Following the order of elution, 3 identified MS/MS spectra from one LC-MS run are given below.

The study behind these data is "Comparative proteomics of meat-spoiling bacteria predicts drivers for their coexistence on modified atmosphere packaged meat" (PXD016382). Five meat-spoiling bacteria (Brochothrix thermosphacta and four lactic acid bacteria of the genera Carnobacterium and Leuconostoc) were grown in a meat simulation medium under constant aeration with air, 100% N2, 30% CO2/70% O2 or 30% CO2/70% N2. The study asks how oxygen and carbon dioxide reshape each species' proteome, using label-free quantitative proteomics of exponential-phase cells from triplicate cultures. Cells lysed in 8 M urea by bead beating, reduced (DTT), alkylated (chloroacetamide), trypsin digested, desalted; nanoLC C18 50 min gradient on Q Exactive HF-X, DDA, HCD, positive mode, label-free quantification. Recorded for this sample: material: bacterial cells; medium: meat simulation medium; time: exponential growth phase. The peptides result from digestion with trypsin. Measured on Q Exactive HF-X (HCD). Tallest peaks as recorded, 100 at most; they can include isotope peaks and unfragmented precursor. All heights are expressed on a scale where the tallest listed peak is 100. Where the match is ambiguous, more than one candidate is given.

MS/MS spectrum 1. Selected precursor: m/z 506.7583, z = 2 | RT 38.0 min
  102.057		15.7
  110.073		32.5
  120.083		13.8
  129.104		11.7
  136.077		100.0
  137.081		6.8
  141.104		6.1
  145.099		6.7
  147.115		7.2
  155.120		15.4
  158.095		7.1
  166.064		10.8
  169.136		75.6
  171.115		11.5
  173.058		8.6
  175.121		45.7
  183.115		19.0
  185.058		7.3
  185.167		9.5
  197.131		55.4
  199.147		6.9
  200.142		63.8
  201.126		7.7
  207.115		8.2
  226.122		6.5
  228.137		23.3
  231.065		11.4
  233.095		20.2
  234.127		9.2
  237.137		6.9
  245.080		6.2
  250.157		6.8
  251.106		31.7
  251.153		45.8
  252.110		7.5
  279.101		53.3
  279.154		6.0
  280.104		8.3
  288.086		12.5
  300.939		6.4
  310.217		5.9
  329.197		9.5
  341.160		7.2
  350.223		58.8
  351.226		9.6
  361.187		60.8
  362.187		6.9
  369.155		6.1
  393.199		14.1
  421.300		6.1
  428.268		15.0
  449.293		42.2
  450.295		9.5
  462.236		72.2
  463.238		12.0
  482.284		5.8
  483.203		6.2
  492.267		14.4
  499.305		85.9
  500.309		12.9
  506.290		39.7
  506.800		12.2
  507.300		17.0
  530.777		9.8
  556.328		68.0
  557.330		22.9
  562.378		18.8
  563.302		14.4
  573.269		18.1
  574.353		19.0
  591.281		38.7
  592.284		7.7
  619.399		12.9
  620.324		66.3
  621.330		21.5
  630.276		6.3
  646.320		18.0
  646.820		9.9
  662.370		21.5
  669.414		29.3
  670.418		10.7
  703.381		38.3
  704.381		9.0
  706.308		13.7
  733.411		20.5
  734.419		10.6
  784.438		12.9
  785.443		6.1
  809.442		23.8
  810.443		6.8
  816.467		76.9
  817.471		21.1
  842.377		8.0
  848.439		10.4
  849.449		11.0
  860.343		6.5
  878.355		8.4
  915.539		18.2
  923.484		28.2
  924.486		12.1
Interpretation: YDIGAVAM[+15.9949]R as its M+1 isotope, 99%
Modified residues: oxidation on M8
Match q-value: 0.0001
Measured neutral mass: 1011.502 Da (M+1 peak)
Peaks accounted for: 136.077 Imm-Y, 137.081 Imm-Y isotope, 158.095 y1-NH3+, 175.121 y1+, 251.106 a2+, 252.110 a2+ isotope, 279.101 b2+, 280.104 b2+ isotope, 329.197 y3-CH4SO+, 393.199 y3+, 428.268 y4-CH4SO+, 492.267 y4+, 499.305 y5-CH4SO+, 500.309 y5-CH4SO+ isotope, 556.328 y6-CH4SO+, 557.330 y6-CH4SO+ isotope, 563.302 y5+, 620.324 y6+, 621.330 y6+ isotope, 669.414 y7-CH4SO+, 670.418 y7-CH4SO+ isotope, 733.411 y7+, 734.419 y7+ isotope, 784.438 y8-CH4SO+, 785.443 y8-CH4SO+ isotope, 848.439 y8+, 849.449 y8+ isotope

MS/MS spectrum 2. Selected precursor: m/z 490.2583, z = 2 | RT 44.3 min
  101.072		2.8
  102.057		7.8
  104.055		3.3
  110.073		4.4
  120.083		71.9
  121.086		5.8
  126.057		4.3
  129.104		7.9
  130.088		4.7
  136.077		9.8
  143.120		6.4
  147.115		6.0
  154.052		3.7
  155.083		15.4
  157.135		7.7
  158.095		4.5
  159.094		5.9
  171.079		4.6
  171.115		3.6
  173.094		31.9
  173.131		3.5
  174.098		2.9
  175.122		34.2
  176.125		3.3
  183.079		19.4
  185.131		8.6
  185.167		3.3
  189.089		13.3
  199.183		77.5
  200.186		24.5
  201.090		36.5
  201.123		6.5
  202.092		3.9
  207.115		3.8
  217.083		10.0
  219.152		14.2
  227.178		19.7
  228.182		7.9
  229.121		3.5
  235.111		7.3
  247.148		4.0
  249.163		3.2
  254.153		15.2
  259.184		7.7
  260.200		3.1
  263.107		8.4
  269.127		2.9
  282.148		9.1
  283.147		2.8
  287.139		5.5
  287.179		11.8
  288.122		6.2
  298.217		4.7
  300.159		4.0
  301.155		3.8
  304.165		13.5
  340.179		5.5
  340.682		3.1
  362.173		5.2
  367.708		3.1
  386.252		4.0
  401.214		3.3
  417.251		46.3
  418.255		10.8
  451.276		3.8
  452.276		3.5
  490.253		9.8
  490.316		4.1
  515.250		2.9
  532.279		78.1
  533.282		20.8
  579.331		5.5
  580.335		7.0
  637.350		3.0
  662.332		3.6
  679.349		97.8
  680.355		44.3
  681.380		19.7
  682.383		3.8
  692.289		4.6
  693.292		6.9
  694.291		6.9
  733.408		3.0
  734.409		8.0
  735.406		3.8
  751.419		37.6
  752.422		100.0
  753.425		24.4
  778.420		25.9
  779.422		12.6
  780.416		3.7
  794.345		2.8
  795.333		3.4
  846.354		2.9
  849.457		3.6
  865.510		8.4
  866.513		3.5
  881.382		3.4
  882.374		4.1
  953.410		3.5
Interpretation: EAVFDIER as its M+1 isotope, 99%
Modified residues: none
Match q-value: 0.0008
Measured neutral mass: 978.502 Da (M+1 peak)
Peaks accounted for: 102.057 a1+, 120.083 Imm-F, 121.086 Imm-F isotope, 143.120 internal AV-CO, 158.095 y1-NH3+, 171.115 internal AV, 173.094 a2+, 174.098 a2+ isotope, 175.122 y1+, 176.125 y1+ isotope, 183.079 b2-H2O+, 201.090 b2+, 202.092 b2+ isotope, 219.152 internal VF-CO, 229.121 internal DI, 235.111 internal FD-CO, 247.148 internal VF, 263.107 internal FD, 282.148 b3-H2O+, 287.139 y2-NH3+, 300.159 b3+, 304.165 y2+, 340.179 y5++, 340.682 y5++ isotope, 362.173 internal VFD, 417.251 y3+, 418.255 y3+ isotope, 515.250 y4-NH3+, 532.279 y4+, 533.282 y4+ isotope, 679.349 y5+, 680.355 y5+ isotope, 778.420 y6+, 779.422 y6+ isotope, 849.457 y7+

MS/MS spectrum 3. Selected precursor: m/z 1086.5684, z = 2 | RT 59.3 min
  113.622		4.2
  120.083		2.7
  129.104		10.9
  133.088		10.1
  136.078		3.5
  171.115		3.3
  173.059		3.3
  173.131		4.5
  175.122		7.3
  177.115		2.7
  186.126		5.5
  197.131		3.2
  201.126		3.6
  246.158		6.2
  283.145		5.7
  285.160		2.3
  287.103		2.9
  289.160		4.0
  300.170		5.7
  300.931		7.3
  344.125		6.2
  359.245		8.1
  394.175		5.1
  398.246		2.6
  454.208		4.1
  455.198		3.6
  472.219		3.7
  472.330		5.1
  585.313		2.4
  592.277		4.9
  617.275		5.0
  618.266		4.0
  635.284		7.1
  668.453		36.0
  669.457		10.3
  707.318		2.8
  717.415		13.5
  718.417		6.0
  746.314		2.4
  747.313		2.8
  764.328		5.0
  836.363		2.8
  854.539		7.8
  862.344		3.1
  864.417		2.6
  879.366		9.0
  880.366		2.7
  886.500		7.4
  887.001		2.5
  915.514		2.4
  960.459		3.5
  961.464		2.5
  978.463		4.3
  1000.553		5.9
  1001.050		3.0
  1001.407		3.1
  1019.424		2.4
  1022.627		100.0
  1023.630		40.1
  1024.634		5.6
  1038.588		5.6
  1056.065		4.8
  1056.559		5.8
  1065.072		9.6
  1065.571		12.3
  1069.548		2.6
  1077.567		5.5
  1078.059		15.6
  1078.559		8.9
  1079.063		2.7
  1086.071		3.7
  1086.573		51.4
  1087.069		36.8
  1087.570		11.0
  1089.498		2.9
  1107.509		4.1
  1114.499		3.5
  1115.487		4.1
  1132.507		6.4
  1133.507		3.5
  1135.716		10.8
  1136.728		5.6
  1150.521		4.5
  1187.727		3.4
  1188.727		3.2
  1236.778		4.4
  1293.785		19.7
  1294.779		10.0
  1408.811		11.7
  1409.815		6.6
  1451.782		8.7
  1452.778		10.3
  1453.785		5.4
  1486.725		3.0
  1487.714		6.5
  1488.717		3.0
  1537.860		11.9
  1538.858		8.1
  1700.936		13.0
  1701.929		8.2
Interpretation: [+43.0058]-ENGKYEDGTIPAWPVIIAR, 90%
Modified residues: carbamylation on the N-terminus
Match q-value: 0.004
Measured neutral mass: 2171.122 Da
Peaks accounted for: 136.078 Imm-Y, 173.059 b1+, 175.122 y1+, 186.126 internal GK, 197.131 internal PV, 246.158 y2+, 287.103 b2+, 300.170 internal NGK, 344.125 b3+, 359.245 y3+, 454.208 b4-H2O+, 455.198 b4-NH3+, 472.219 b4+, 472.330 y4+, 617.275 b5-H2O+, 618.266 b5-NH3+, 635.284 b5+, 668.453 y6+, 669.457 y6+ isotope, 746.314 b6-H2O+, 747.313 b6-NH3+, 764.328 b6+, 854.539 y7+, 862.344 b7-NH3+, 879.366 b7+, 880.366 b7+ isotope, 1000.553 y18++, 1001.050 y18++ isotope, 1019.424 b9-H2O+, 1022.627 y9+, 1023.630 y9+ isotope, 1024.634 y9+ 2nd isotope, 1077.567 precursor-H2O++, 1078.059 precursor-NH3++, 1078.559 precursor-NH3++ isotope, 1079.063 precursor-NH3++ 2nd isotope, 1086.573 precursor++, 1087.069 precursor++ isotope, 1087.570 precursor++ 2nd isotope, 1132.507 b10-H2O+, 1133.507 b10-H2O+ isotope, 1135.716 y10+, 1136.728 y10+ isotope, 1150.521 b10+, 1236.778 y11+, 1293.785 y12+, 1294.779 y12+ isotope, 1408.811 y13+, 1409.815 y13+ isotope, 1537.860 y14+, 1538.858 y14+ isotope, 1700.936 y15+, 1701.929 y15+ isotope